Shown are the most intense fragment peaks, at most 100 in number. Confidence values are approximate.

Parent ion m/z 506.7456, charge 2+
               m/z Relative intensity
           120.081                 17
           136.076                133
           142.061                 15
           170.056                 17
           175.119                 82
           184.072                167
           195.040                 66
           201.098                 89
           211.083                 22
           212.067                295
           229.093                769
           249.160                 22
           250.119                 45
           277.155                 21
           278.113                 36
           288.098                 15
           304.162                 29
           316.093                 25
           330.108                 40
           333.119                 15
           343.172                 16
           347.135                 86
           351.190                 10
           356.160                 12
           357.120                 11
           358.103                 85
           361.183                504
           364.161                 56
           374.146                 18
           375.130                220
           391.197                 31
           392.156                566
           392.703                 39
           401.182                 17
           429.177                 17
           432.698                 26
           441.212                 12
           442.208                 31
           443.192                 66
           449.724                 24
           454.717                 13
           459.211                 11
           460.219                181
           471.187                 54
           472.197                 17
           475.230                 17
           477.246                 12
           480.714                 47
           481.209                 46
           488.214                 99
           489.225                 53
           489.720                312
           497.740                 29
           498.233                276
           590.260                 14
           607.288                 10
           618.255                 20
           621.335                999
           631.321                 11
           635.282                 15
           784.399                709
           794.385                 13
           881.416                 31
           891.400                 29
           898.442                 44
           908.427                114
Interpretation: NNYLFGER
Estimated confidence: confident
PTMs: none | Elemental formula: C45H65N13O14 | Precursor error: -0.7 ppm | Share of listed intensity explained: 76% | Backbone bonds with an ion: 6 of 7 | Order not fixed by the main ion series: L4-F5
Peak identities: 120.081 -> F immonium; 136.076 -> Y immonium; 175.119 -> y1; 201.098 -> a2; 211.083 -> b2-H2O; 212.067 -> b2-NH3; 229.093 -> b2; 249.160 -> internal-YL-CO; 250.119 -> internal-NY-CO; 277.155 -> internal-YL; 278.113 -> internal-NY; 304.162 -> y2; 343.172 -> y3-H2O; 361.183 -> y3; 364.161 -> a3; 374.146 -> b3-H2O; 375.130 -> b3-NH3; 391.197 -> internal-NYL; 392.156 -> b3; 392.703 -> y6^2+; 441.212 -> y7-NH3^2+; 449.724 -> y7^2+; 488.214 -> b4-NH3; 497.740 -> precursor-H2O^2+; 498.233 -> precursor-NH3^2+; 621.335 -> y5; 635.282 -> b5-NH3; 784.399 -> y6; 881.416 -> y7-NH3; 898.442 -> y7

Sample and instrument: The data were collected using HCD fragmentation. Source: synthetic peptides.